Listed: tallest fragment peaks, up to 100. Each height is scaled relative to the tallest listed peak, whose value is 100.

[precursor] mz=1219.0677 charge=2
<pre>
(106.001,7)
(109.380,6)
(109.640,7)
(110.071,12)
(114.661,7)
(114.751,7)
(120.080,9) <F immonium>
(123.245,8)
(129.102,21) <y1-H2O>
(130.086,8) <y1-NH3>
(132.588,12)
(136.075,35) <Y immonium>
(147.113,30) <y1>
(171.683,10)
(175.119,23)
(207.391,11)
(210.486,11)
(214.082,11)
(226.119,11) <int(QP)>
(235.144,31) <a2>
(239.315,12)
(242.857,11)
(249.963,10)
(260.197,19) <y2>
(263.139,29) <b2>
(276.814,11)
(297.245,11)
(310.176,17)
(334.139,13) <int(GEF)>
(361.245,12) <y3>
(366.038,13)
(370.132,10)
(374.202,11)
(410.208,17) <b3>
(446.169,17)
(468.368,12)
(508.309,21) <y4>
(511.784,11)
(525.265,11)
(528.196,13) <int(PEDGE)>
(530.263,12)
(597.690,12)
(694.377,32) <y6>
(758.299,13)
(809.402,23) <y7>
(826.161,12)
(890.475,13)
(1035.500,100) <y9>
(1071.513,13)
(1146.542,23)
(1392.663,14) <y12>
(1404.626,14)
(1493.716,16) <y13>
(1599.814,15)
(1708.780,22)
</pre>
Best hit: VYFATM[Oxidation]NTTTQQPEDGEFTLK (99%)
Molecular formula: C107H161N25O38S
Monoisotopic mass: 2436.1155 Da
Matched intensity: 51%
Cleavages seen: 11 of 20

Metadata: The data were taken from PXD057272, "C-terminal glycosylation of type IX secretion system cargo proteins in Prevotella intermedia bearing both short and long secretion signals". The sample was taken from Prevotella intermedia ATCC 25611 = DSM 20706. Protease: trypsin. The data come from Orbitrap Fusion Lumos.